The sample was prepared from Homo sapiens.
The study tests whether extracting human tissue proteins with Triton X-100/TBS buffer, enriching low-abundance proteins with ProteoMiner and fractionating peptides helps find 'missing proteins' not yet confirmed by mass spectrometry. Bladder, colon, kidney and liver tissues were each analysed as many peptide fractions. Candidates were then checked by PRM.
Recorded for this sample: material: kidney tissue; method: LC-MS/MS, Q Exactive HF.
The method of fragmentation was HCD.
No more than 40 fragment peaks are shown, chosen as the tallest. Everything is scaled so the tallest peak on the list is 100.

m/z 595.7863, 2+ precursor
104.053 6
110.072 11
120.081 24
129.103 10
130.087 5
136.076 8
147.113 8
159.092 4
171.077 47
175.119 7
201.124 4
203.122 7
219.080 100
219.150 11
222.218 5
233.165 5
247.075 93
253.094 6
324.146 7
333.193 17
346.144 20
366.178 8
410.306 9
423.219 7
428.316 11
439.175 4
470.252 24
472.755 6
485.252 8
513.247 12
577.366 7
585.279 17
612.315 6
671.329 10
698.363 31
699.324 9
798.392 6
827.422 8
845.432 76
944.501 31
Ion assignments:
- 147.113: y1 +K
- 333.193: y2 +W
- 470.252: y3 +H
- 585.279: y4 +D
- 698.363: y5 +L
- 845.432: y6 +F
- 423.219: y6^2
- 944.501: y7 +V
- 472.755: y7^2
- 247.075: b2 +DM
- 346.144: b3 +V
- 129.103: y1-H2O
- 130.087: y1-NH3
- 827.422: y6-H2O
- 219.080: a2
- 253.094: internal DH
- 324.146: internal HW
- 366.178: internal LDH
- 439.175: internal DHW
- 513.247: internal FLDH
- 104.053: imm M
- 110.072: imm H
- 120.081: imm F
- 159.092: imm W
Sequence: DMVFLDHWK
Estimated confidence: almost certain
Molecular formula: C56H79N13O14S
Calculated monoisotopic mass: 1189.5590 Da
Backbone bonds with an ion: 7 of 8
From protein: Catechol O-methyltransferase (COMT, P21964)
Residues: 186-194
Organism: Homo sapiens